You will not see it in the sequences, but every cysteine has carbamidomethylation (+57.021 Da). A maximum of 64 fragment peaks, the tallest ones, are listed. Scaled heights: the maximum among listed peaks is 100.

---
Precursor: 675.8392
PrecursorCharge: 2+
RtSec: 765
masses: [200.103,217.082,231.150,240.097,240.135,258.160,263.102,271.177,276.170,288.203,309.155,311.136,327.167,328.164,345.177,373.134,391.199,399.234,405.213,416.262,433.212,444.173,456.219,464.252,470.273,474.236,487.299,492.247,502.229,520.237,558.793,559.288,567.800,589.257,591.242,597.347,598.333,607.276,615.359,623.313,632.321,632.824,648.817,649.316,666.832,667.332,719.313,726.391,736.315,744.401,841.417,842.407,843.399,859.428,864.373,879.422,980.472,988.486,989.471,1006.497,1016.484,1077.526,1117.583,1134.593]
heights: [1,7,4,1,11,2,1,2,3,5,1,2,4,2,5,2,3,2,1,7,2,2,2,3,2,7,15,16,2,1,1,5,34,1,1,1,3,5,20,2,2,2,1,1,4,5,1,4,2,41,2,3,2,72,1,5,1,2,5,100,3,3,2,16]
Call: SEKFDEQAQLR
Confidence: 99%
Mods: none; Elemental formula: C57H91N17O21; Bonds covered: 9 of 10; Measured neutral mass: 1349.664 Da; Stretches of unproven order: L10-R11
What each peak is: {"int(QA)": 200.103, "b2": 217.082, "int(FD)": 263.102, "y2-NH3": 271.177, "int(KF)": 276.170, "y2": 288.203, "b3-H2O": 327.167, "int(QAQ)": 328.164, "b3": 345.177, "int(DEQ)": 373.134, "int(KFD)": 391.199, "y3-NH3": 399.234, "int(EKF)": 405.213, "y3": 416.262, "int(DEQA)": 444.173, "a4": 464.252, "y4-NH3": 470.273, "b4-H2O": 474.236, "y4": 487.299, "b4": 492.247, "int(EKFD)": 520.237, "y9-H2O^2": 558.793, "y9-NH3^2": 559.288, "y9^2": 567.800, "b5-H2O": 589.257, "y5-NH3": 598.333, "b5": 607.276, "y5": 615.359, "y10-H2O^2": 623.313, "y10^2": 632.321, "y10^2 M+1": 632.824, "precursor-H2O^2": 666.832, "precursor-H2O^2 M+1": 667.332, "y6-H2O": 726.391, "b6": 736.315, "y6": 744.401, "y7-H2O": 841.417, "y7-NH3": 842.407, "y7": 859.428, "b7": 864.373, "y8-H2O": 988.486, "y8-NH3": 989.471, "y8": 1006.497, "y9": 1134.593}

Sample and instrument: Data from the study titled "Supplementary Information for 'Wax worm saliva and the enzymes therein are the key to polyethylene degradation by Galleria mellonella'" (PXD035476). Source species: Galleria mellonella. For digestion, trypsin was used. Tandem mass spectra were obtained on Q Exactive HF.